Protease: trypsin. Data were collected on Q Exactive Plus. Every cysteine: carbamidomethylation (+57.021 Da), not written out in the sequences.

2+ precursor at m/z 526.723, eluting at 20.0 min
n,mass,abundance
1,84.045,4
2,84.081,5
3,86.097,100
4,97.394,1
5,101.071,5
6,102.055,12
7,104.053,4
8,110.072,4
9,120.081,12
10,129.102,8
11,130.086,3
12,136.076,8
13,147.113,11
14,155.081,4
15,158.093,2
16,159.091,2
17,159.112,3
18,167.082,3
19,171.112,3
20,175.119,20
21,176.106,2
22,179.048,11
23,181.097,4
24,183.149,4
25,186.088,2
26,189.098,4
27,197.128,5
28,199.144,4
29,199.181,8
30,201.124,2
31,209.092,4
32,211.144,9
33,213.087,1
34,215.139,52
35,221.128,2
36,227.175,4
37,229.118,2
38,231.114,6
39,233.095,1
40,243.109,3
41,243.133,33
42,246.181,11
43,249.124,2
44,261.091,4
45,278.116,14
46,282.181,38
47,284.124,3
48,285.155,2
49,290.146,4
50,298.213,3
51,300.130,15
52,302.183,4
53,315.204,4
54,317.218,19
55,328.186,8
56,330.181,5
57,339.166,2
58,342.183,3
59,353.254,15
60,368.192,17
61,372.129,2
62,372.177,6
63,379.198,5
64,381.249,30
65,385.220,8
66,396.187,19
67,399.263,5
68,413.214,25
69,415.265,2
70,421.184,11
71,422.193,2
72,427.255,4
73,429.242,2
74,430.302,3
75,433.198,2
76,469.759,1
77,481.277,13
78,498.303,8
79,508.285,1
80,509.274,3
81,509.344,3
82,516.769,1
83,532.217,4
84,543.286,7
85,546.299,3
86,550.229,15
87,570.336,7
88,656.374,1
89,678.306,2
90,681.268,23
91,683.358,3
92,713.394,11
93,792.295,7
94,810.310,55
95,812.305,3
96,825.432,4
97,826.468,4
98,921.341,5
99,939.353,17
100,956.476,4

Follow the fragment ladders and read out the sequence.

The precursor m/z of 526.723 at charge 2+ translates to a neutral mass of 1051.431 Da.

Beginning at water plus a proton (19.018), read the y ions from the C-terminus:
y1 175.119: +156.101 = R
y2 290.146: +115.027 = D
y3 421.184: +131.038 = M
y4 550.229: +129.045 = E
y5 681.268: +131.039 = M
y6 810.310: +129.042 = E
y7 939.353: +129.043 = E
Mass difference, last y ion to MH+: 113.09 = L/I

b series from the N-terminal end, starting value H+ (1.007):
b2 243.133: +242.126 = a gap that could be E + L/I, or K + N
b3 372.177: +129.044 = E

We match the spectrum to LEEMEMDR, calculated mass 1051.431 Da. Note that the steps do not separate L from I.

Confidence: 99%
Fragment assignments: [(84.045, "immonium E-H2O"), (86.097, "immonium L/I"), (102.055, "immonium E"), (104.053, "immonium M"), (158.093, "y1-NH3"), (175.119, "y1"), (215.139, "a2"), (233.095, "EM-CO internal"), (243.133, "b2"), (261.091, "EM internal"), (290.146, "y2"), (372.177, "b3"), (421.184, "y3"), (532.217, "y4-H2O"), (550.229, "y4"), (681.268, "y5"), (792.295, "y6-H2O"), (810.310, "y6"), (921.341, "y7-H2O"), (939.353, "y7")]